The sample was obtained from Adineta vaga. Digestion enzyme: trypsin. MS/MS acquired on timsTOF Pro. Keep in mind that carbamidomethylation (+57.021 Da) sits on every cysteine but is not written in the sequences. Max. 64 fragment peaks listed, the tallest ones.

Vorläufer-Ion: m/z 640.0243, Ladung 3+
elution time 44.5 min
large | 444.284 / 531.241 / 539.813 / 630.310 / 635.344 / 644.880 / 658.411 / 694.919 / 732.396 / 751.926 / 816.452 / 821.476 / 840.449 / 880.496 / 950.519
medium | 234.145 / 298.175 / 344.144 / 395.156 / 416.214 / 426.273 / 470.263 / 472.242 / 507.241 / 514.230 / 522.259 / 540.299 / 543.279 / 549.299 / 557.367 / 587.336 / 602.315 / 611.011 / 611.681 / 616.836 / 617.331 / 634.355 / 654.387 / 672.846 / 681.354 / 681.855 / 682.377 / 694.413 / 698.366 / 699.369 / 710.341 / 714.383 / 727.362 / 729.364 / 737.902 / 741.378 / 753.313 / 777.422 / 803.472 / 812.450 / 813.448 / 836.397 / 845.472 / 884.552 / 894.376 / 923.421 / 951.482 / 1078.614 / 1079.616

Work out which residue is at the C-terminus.
Lysine (K).

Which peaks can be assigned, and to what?
y2 (234.145), y4 (444.284), y5 (557.367), y6 (658.411), y7 (821.476), y8 (950.519), y9 (1078.614), y9++ (539.813), y11++ (644.880), y12++ (694.413), y13++ (751.926), y14++ (816.452), y15++ (880.496), y15+++ (587.336), y16+++ (611.011), b4 (416.214), b5 (531.241), b6 (630.310), b7 (727.362), b8 (840.449), b10++ (549.299), b12++ (681.354), b13++ (737.902), y4-H2O (426.273), y7-H2O (803.472), b7-NH3 (710.341), b12-NH3++ (672.846), b14-H2O++ (777.422), a6 (602.315), a7 (699.369), a8 (812.450), p-NH3+++ (634.355), internal PLS (298.175), internal EDV (344.144), internal KEDV (472.242), internal EYTI (507.241), internal KEYT (522.259), internal PIKEYT (732.396), b12++ M+1 (681.855), y12++ M+1 (694.919), y9 M+1 (1079.616)

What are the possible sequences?
1. SAKEDVPIKEYTIPLSK, confident